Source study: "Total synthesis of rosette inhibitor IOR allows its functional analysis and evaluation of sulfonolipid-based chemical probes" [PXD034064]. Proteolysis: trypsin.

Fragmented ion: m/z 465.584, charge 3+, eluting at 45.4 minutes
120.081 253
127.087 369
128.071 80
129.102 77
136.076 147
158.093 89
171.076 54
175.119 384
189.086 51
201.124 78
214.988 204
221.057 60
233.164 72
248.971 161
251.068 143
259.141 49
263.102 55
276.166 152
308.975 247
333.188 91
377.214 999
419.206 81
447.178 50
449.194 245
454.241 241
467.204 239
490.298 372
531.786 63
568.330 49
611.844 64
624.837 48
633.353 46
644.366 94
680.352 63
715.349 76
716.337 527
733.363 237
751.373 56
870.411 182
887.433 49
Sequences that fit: {"ESVRFDK[Carbamyl]ITTR": "highly likely"}
Molecular formula: C59H99N19O20
Monoisotopic mass: 1393.7314 Da
Explained intensity: 54%
From protein: Ribonucleoside-diphosphate reductase (nrdA, A0A918Q5F2)
Location: 11-21
Taxon: Echinicola pacifica
Observed mass: 1393.730 Da
Peak identities: y3 (377.21) | b6-H2O (716.34) | y1 (175.12) | y4 (490.30) | immonium F (120.08) | b4-H2O (454.24) | y2 (276.17) | y5-NH3 (644.37) | y1-NH3 (158.09) | int(RFD) (419.21) | y8-NH3(2+) (531.79) | int(FD) (263.10) | a2 (189.09) | y2-NH3 (259.14) | b7-H2O (887.43) | y10-NH3(2+) (624.84) | y10(2+) (633.35)